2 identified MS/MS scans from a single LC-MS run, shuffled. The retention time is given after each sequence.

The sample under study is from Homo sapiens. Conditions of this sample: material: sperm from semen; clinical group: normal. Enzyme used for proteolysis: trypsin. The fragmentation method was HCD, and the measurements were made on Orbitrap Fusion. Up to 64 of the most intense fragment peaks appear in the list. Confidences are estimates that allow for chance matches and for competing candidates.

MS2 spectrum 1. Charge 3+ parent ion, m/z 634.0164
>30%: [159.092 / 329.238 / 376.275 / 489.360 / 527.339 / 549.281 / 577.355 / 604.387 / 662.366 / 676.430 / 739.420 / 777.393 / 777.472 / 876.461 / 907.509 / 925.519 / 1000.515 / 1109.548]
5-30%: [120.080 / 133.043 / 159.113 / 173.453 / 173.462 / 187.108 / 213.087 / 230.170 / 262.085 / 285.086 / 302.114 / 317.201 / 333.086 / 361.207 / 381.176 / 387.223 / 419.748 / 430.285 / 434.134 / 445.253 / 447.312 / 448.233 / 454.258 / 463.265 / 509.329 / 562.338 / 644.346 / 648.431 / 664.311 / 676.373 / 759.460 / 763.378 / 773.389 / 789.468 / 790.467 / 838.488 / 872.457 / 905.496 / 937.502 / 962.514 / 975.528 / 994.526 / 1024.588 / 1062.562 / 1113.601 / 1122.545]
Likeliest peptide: (tmt)-VPTPDVSVVDLTC(cam)RL - 99%
Matched peaks: 739.420: b5; 876.461: y7; 777.393: y6; 907.509: b7-H2O; 527.339: b3; 662.366: y5; 925.519: b7; 329.238: b1; 549.281: y4; 1062.562: y9; 230.170: tag ion; 838.488: b6; 975.528: y8; 213.087: int PD; 448.233: y3; 1024.588: b8; 133.043: imm. C(cam); 159.113: int VS-CO; 187.108: int VS; 262.085: int TC(cam); 509.329: b3-H2O
Recorded at 32.3 min

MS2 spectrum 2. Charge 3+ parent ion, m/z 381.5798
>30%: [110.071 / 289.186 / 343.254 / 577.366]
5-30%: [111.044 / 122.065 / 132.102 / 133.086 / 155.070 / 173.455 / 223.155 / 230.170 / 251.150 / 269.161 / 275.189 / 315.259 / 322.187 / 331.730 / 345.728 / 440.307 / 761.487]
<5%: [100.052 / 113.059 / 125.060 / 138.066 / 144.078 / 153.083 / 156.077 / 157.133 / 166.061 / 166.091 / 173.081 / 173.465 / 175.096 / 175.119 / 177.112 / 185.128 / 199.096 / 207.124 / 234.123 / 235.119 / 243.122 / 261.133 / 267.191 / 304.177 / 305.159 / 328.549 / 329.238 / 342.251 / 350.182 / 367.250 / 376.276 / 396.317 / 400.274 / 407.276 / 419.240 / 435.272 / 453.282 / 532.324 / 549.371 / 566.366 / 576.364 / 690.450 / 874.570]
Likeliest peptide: (tmt)-IPHLAIHL - 95%
Matched peaks: 110.071: imm. H; 343.254: b1; 289.186: b3(2+); 577.366: b3; 269.161: y2; 345.728: b4(2+); 440.307: b2; 230.170: tag ion; 315.259: a1; 251.150: y2-H2O; 322.187: int HLA; 761.487: b5; 132.102: y1; 435.272: y4-H2O; 690.450: b4; 235.119: int PH; 453.282: y4; 549.371: a3; 207.124: int PH-CO; 419.240: int PHLA; 566.366: y5; 185.128: int LA; 157.133: int LA-CO; 532.324: int PHLAI; 874.570: b6
Recorded at 27.5 min